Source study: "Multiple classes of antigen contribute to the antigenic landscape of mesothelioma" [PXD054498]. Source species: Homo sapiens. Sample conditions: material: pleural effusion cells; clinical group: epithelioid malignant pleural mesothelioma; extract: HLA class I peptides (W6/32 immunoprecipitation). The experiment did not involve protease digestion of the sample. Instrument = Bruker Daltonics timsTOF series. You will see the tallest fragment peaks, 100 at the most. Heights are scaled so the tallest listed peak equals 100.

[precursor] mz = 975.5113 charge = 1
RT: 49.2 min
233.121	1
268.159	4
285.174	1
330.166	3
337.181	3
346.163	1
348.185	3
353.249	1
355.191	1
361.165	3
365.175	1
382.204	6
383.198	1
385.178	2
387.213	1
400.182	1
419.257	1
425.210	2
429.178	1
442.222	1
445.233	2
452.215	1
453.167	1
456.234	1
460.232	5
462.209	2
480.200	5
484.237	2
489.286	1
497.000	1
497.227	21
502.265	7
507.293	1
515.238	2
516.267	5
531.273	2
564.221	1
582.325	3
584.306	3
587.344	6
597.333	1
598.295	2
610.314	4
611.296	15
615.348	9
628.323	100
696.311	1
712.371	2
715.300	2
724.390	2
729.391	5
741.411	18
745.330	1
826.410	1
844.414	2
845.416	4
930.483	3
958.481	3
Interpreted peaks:
* 361.165 = y3 +NDL
* 460.232 = y4 +V
* 531.273 = y5 +A
* 628.323 = y6 +P
* 741.411 = y7 +I
* 348.185 = b3 +SFI
* 445.233 = b4 +P
* 516.267 = b5 +A
* 615.348 = b6 +V
* 729.391 = b7 +N
* 844.414 = b8 +D
* 442.222 = y4-H2O
* 610.314 = y6-H2O
* 611.296 = y6-NH3
* 724.390 = y7-NH3
* 597.333 = b6-H2O
* 712.371 = b7-NH3
* 826.410 = b8-H2O
* 587.344 = a6
* 958.481 = prec-NH3
* 268.159 = int PAV
* 382.204 = int PAVN
* 400.182 = int AVND
* 497.227 = int PAVND
Best candidate: SFIPAVNDL
ID confidence: 99%
Competing matches: none
Mods: none
Precursor mass error: -3.4 ppm
Cleavages seen: 7 of 8
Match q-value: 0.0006
Organism: Homo sapiens
Order not fixed by the main ion series: S1-F2